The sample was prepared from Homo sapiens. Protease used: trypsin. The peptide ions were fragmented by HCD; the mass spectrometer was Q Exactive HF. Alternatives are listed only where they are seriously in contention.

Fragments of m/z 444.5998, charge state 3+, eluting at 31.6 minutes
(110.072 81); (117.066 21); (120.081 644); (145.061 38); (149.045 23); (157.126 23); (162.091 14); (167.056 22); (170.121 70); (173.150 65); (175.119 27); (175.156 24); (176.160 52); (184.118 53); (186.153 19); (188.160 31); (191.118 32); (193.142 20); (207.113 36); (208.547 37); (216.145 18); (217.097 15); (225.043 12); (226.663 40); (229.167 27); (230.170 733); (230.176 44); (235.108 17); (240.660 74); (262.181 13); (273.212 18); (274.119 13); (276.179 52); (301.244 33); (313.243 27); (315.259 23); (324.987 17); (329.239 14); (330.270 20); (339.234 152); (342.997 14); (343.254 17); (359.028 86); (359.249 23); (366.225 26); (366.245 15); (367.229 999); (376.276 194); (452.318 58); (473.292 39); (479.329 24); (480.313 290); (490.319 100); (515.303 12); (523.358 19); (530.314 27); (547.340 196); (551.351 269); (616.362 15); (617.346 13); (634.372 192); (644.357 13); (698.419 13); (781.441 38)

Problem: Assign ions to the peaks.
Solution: 110.072: immonium H; 117.066: int SG-28; 120.081: immonium F; 145.061: int SG; 184.118: b1^2; 207.113: int FS-28; 217.097: int FS-18; 230.170: intact tag; 235.108: int FS; 240.660: b2^2; 276.179: b3^2; 339.234: a1; 359.249: y1-17; 367.229: b1; 376.276: y1; 452.318: a2; 473.292: y2-17; 480.313: b2; 490.319: y2; 523.358: a3; 530.314: y3-17; 547.340: y3; 551.351: b3; 616.362: y4-18; 617.346: y4-17; 634.372: y4; 698.419: b4; 781.441: y5

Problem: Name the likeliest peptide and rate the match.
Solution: [+229.1629]-HIAFSGNK[+229.1629]
Conf.: secure, 99%

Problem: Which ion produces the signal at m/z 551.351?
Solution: m/z 551.351 is labelled b3, which refers to the first 3 residues (HIA), charge 1+.

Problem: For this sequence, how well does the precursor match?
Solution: The m/z should be 444.5994 in theory, so the error is +0.9 ppm.

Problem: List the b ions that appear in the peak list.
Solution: b1, b2, b3 and b4.

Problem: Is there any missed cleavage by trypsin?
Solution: There are none.